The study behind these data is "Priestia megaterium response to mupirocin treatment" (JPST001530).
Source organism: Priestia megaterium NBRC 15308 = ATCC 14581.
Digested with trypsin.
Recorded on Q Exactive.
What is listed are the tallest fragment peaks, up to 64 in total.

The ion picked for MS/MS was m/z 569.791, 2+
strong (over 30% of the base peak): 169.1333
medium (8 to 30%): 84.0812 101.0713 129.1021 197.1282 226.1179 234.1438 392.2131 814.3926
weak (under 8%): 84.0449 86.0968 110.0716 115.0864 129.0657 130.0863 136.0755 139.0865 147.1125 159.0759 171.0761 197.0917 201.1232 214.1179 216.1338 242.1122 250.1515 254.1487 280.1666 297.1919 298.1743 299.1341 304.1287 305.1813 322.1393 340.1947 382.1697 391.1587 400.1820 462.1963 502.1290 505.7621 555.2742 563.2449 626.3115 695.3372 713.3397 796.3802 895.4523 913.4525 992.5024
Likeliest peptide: GAPVTSAYSASK, high, 99%
Mods: none
Elemental formula: C49H79N13O18
Calculated monoisotopic mass: 1137.5666 Da
Intensity explained: 51%
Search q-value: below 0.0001
Fragment assignments: 147.1125 (y1) | 234.1438 (y2) | 305.1813 (y3) | 392.2131 (y4) | 555.2742 (y5) | 626.3115 (y6) | 713.3397 (y7) | 814.3926 (y8) | 913.4525 (y9) | 505.7621 (y10++) | 129.0657 (b2) | 226.1179 (b3) | 129.1021 (y1-H2O) | 130.0863 (y1-NH3) | 216.1338 (y2-H2O) | 695.3372 (y7-H2O) | 796.3802 (y8-H2O) | 895.4523 (y9-H2O) | 992.5024 (y10-H2O) | 101.0713 (a2) | 280.1666 (PVT-H2O internal) | 298.1743 (PVT internal) | 304.1287 (SAY-H2O internal) | 322.1393 (SAY internal) | 84.0812 (imm. K-NH3) | 136.0755 (imm. Y)